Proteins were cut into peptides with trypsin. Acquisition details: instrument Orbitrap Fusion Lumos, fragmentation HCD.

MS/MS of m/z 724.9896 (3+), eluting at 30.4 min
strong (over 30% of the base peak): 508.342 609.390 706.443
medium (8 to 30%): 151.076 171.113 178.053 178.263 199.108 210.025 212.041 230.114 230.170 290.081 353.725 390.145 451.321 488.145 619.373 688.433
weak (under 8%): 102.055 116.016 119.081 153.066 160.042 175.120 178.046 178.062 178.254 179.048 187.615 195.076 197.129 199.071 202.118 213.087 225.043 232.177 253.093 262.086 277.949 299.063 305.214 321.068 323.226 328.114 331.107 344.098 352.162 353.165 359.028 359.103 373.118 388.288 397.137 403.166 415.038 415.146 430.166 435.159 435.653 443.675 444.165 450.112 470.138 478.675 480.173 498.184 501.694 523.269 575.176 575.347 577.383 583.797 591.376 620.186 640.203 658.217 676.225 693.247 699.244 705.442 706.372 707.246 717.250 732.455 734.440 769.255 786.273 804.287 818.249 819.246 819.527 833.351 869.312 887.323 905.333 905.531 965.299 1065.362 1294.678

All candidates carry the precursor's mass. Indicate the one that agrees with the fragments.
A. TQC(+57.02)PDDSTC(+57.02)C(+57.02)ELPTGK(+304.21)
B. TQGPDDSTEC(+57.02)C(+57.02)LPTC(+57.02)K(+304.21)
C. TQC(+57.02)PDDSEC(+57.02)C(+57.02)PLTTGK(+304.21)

TQC(+57.02)PDDSTC(+57.02)C(+57.02)ELPTGK(+304.21) (A). b and y ions matched in the spectrum: 12 for A, 2 for B and 7 for C.

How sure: 99%
Peak labels: 102.055 immonium E, 171.113 internal PT-CO, 199.108 internal PT, 202.118 a2, 213.087 b2-NH3, 230.114 b2, 262.086 internal TC(+57.02), 290.081 internal C(+57.02)E, 305.214 cleaved tag, 321.068 internal C(+57.02)C(+57.02), 328.114 internal PDD, 353.725 y4²⁺, 373.118 b3-NH3, 390.145 b3, 403.166 internal C(+57.02)EL, 415.146 internal PDDS, 450.112 internal C(+57.02)C(+57.02)E, 451.321 y1, 488.145 internal C(+57.02)PDD, 508.342 y2, 591.376 y3-H2O, 609.390 y3, 676.225 internal PDDSTC(+57.02), 688.433 y4-H2O, 699.244 b6-H2O, 706.443 y4, 717.250 b6, 786.273 b7-H2O, 804.287 b7, 819.527 y5, 887.323 b8-H2O, 905.333 b8, 1065.362 b9